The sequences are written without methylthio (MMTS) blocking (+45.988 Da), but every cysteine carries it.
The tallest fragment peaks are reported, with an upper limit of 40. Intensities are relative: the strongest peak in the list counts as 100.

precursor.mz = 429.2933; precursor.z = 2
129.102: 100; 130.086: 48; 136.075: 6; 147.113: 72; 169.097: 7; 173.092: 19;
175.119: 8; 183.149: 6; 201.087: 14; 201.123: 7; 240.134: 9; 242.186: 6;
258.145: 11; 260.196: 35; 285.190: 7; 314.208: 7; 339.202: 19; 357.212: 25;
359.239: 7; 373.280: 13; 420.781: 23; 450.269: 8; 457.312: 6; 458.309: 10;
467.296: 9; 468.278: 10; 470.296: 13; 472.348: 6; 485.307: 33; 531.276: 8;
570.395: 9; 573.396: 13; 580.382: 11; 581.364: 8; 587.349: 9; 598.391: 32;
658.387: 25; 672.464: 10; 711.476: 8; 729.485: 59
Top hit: KGVTVILK
Assignment confidence: confident
Molecular formula: C40H76N10O10
Calculated mass: 856.5746 Da
Precursor error: -3.0 ppm
Bonds covered: 7 of 7
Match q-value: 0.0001
Organism: Marchantia polymorpha
Order not shown by the fragments: none
Fragment ions: 129.102 y1-H2O, 130.086 y1-NH3, 147.113 y1, 169.097 b2-NH3, 201.123 VT internal, 240.134 GVT-H2O internal, 242.186 y2-H2O, 258.145 GVT internal, 260.196 y2, 285.190 b3, 314.208 TVI internal, 357.212 GVTV internal, 373.280 y3, 420.781 precursor-NH3 2+, 457.312 a5, 467.296 b5-H2O, 468.278 b5-NH3, 472.348 y4, 485.307 b5, 570.395 a6, 573.396 y5, 580.382 b6-H2O, 581.364 b6-NH3, 598.391 b6, 672.464 y6, 711.476 b7, 729.485 y7
Likely co-fragmented peptide: AEAEVAIR [z=2] - 175.119 y1, 201.087 b2, 359.239 y3, 458.309 y4, 587.349 y5, 658.387 y6

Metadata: Sample source (organism): Marchantia polymorpha. The sample was digested using trypsin. Instrument and fragmentation method: Orbitrap Exploris 480, HCD.